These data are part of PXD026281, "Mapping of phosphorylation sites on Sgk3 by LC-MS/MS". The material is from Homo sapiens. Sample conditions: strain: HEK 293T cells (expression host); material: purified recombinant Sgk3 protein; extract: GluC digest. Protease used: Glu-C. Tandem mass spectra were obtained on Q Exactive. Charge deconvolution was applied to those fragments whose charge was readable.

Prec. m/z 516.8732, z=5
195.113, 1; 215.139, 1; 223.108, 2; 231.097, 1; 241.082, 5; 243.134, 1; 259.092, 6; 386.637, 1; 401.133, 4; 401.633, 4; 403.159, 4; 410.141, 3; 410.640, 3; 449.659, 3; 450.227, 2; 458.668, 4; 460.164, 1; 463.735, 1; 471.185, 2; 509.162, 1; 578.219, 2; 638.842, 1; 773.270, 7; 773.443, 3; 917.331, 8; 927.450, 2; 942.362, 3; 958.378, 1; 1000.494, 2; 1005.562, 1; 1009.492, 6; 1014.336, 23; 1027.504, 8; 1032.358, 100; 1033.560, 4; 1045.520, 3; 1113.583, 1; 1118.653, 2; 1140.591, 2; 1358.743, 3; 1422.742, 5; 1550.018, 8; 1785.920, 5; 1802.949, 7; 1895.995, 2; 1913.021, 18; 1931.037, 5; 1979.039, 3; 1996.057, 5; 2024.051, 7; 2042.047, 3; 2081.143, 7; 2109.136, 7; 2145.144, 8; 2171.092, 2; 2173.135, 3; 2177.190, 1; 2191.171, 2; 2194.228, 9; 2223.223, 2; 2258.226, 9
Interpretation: QC[+57.0215]KNSRAVTIFIRGGNKM[+15.9949]IIEE
Assignment confidence: 0.60
Neutral mass: 2579.330 Da
Interpreted peaks: 259.092 = y2-H2O; 463.735 = b8-H2O^2; 927.450 = b8-NH3; 1027.504 = b9-H2O; 1045.520 = b9; 1140.591 = b10-H2O; 1358.743 = y12-CH4SO; 1422.742 = y12; 1785.920 = b16-NH3; 1802.949 = b16; 1913.021 = b17-H2O; 1931.037 = b17; 2173.135 = b19-H2O; 2191.171 = b19